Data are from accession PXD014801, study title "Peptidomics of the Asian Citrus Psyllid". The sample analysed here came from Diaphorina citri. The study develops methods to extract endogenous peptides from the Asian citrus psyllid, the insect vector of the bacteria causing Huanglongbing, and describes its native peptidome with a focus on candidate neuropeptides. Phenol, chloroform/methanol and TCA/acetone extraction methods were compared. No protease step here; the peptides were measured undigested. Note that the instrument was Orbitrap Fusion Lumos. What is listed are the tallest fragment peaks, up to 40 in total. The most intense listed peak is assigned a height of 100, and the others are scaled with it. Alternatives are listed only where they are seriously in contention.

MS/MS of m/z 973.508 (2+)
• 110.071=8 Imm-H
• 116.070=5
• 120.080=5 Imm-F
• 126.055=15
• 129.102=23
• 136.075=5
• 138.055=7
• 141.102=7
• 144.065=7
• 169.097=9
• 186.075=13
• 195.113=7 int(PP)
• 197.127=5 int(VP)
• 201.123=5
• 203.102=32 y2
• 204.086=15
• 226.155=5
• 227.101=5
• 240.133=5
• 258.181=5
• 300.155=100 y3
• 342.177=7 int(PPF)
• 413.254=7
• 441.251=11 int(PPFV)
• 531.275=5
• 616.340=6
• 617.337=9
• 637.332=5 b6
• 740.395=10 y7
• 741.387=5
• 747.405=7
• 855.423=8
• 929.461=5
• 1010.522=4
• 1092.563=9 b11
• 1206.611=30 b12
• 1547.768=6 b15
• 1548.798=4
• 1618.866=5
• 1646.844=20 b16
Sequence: HTIPSTPTSGINPPFVPPS
How sure: probable, 90%
Modified residues: none
Molecular formula: C89H136N22O27
Calculated monoisotopic mass: 1944.9945 Da
Backbone bonds with an ion: 6 of 18
From protein: Alpha-endosulfine (LOC103520391, A0A1S3DKE3)
Species: Diaphorina citri
Precursor neutral mass: 1945.001 Da
Order taken from the database: H1-T6, P7-I11, P13-F15, P18-S19